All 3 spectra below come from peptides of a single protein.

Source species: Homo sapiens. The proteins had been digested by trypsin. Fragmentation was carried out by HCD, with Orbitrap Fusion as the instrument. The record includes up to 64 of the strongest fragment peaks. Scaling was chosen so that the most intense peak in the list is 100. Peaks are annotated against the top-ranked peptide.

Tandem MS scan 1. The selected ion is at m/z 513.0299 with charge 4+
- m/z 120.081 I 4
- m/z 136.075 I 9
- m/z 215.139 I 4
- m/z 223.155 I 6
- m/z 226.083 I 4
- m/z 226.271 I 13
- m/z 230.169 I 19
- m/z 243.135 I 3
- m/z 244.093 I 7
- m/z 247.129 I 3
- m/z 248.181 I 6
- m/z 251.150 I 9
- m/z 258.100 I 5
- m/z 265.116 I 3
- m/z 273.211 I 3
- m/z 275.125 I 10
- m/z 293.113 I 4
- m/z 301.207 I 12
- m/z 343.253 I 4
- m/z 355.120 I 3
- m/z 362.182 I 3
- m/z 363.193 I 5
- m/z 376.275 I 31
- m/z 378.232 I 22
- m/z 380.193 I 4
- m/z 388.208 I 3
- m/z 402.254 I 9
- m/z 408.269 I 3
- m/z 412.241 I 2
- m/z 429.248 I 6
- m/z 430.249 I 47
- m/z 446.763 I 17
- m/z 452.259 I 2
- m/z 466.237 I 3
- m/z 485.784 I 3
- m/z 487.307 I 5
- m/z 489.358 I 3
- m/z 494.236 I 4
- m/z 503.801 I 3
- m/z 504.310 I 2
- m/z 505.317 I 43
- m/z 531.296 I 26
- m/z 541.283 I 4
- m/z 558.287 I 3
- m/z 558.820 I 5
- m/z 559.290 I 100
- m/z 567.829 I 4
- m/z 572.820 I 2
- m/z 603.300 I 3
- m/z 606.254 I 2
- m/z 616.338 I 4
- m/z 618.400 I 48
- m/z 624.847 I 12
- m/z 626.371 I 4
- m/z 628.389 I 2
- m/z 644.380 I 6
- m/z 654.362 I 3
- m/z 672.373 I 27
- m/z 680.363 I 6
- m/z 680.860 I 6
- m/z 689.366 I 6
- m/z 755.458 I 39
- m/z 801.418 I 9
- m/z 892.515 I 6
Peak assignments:
y1 +K[+229.1629] 376.28
y2 +E 505.32
y3 +L 618.40
y4 +H 755.46
y4^2+ 378.23
y5 +H 892.52
y5^2+ 446.76
y7^2+ +EL 567.83
y8^2+ +N 624.85
y9^2+ +E 689.37
b1 +[+229.1629]-A 301.21
b2 +E 430.25
b3 +E 559.29
b4 +L 672.37
b5 +E 801.42
y2-H2O 487.31
y7-H2O^2+ 558.82
y8-NH3^2+ 616.34
y9-H2O^2+ 680.36
y9-NH3^2+ 680.86
b2-H2O 412.24
b3-H2O 541.28
b4-H2O 654.36
a1 273.21
a2 402.25
a3 531.30
a4 644.38
int. EL-CO 215.14
int. LH-CO 223.16
int. EN-H2O 226.08
int. EL 243.14
int. EN 244.09
int. HH-CO 247.13
int. LH 251.15
int. HH 275.13
int. ELH-H2O 362.18
int. ELH 380.19
int. LHH 388.21
int. NELH 494.24
whole tag 230.17
First choice: [+229.1629]-AEELENELHHLEK[+229.1629]
Match confidence: 99%

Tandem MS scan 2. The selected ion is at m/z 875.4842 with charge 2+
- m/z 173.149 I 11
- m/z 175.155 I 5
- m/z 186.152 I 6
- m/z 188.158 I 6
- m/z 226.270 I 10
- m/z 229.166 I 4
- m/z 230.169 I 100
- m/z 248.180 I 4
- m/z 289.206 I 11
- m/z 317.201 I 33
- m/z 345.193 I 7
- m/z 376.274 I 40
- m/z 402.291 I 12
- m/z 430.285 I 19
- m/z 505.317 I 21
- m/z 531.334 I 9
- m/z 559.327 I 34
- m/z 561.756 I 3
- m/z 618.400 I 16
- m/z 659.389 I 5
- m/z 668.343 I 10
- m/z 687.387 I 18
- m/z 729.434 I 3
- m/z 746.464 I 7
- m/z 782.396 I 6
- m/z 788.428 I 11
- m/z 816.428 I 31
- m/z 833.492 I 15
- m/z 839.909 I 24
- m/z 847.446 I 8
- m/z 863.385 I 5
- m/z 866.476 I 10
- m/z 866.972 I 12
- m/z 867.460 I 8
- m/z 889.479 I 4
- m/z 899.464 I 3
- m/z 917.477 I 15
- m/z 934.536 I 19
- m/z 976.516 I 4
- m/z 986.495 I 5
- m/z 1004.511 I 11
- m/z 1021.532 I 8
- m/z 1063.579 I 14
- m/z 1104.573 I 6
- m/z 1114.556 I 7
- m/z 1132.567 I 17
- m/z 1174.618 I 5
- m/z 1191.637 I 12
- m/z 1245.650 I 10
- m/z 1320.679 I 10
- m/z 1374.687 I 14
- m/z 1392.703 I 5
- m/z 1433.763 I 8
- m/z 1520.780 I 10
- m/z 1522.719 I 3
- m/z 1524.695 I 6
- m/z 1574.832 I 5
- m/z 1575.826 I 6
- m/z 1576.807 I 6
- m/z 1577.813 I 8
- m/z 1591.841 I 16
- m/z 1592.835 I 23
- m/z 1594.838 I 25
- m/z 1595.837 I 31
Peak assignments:
y1 +K[+229.1629] 376.27
y2 +E 505.32
y3 +L 618.40
y4 +Q 746.46
y5 +S 833.49
y6 +T 934.54
y7 +E 1063.58
y8 +Q 1191.64
y9 +E 1320.68
y10 +L 1433.76
b1 +[+229.1629]-S 317.20
b2 +L 430.29
b3 +E 559.33
b4 +Q 687.39
b5 +E 816.43
b6 +T 917.48
b7 +S 1004.51
b8 +Q 1132.57
b9 +L 1245.65
b10 +E 1374.69
y4-NH3 729.43
y8-NH3 1174.62
b6-H2O 899.46
b7-H2O 986.50
b8-H2O 1114.56
a1 289.21
a2 402.29
a3 531.33
a4 659.39
a5 788.43
a6 889.48
a7 976.52
a8 1104.57
p-H2O^2+ 866.48
p-NH3^2+ 866.97
whole tag 230.17
First choice: [+229.1629]-SLEQETSQLEK[+229.1629]
Match confidence: 99%

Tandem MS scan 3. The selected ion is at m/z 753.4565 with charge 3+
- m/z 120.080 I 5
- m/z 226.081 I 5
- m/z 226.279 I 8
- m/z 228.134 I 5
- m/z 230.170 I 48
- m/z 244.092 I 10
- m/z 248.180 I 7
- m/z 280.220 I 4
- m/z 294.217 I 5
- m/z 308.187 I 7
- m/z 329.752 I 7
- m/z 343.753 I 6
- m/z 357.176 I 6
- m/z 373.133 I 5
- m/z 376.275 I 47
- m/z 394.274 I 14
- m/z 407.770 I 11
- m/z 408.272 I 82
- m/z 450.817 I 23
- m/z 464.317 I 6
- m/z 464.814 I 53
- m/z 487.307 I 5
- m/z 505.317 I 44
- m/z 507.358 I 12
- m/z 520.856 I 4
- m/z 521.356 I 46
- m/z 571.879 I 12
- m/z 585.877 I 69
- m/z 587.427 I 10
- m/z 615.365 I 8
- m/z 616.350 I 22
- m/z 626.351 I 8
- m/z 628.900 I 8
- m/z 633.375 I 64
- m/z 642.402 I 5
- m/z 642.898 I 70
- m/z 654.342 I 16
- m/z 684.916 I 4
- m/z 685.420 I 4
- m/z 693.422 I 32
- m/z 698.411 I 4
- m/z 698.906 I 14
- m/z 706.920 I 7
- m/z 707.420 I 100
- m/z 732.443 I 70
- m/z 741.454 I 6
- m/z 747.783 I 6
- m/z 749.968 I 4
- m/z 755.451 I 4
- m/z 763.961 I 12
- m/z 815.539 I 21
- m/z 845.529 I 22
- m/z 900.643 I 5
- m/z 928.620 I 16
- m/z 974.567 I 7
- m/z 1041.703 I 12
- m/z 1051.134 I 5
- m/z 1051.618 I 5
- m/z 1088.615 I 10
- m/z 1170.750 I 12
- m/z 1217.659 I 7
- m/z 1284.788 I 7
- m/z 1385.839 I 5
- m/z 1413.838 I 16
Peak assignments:
y1 +K[+229.1629] 376.28
y2 +E 505.32
y3 +Q 633.38
y4 +V 732.44
y5 +I 845.53
y6 +E 974.57
y7 +N 1088.62
y8 +E 1217.66
b1 +[+229.1629]-K[+229.1629] 587.43
b1^2+ 294.22
b2^2+ +V 343.75
b3 +E 815.54
b3^2+ 408.27
b4 +I 928.62
b4^2+ 464.81
b5 +L 1041.70
b5^2+ 521.36
b6 +E 1170.75
b6^2+ 585.88
b7 +N 1284.79
b7^2+ 642.90
b8 +E 1413.84
b8^2+ 707.42
b9^2+ +I 763.96
y2-H2O 487.31
y3-H2O 615.37
y3-NH3 616.35
y3-H2O^2+ 308.19
b8-H2O^2+ 698.41
b8-NH3^2+ 698.91
b9-NH3^2+ 755.45
a8 1385.84
p-NH3^3+ 747.78
int. EN-H2O 226.08
int. VQ 228.13
int. EN 244.09
int. LEN 357.18
int. ENE 373.13
whole tag 230.17
First choice: [+229.1629]-K[+229.1629]VEILENEIVQEK[+229.1629]
Match confidence: 99%

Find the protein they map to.
Girdin (CCDC88A, Q3V6T2).